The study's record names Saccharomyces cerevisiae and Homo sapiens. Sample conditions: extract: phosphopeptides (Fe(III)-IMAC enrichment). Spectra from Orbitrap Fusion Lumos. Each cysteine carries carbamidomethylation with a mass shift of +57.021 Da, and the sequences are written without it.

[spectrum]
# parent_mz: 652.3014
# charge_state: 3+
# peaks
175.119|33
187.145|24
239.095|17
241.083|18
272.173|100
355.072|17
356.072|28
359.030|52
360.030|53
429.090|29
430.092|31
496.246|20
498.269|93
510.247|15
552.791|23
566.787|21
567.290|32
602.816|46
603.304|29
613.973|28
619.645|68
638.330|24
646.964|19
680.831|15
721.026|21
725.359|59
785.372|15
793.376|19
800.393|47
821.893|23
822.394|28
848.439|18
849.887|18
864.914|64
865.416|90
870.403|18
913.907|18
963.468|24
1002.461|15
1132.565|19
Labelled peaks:
175.119 → y1
272.173 → y2
498.269 → y4
913.907 → y15^2+
510.247 → b8^2+
1132.565 → b9
566.787 → b9^2+
567.290 → y5-H3PO4
638.330 → y6-H3PO4
800.393 → y14-H3PO4^2+
864.914 → y15-H3PO4^2+
725.359 → b6-H2O
1002.461 → b8-NH3
793.376 → b14-H3PO4^2+
619.645 → p-H3PO4^3+
865.416 → y15-H3PO4^2+ M+1
Peptide call: KEEAREEFLSAS[Phospho]PEPR 0.99
Precursor mass error: -0.5 ppm | Backbone bonds with an ion: 6 of 15 | Precursor neutral mass: 1953.882 Da | Residues the ladder does not order: E2-F8, S10-S12, P13-E14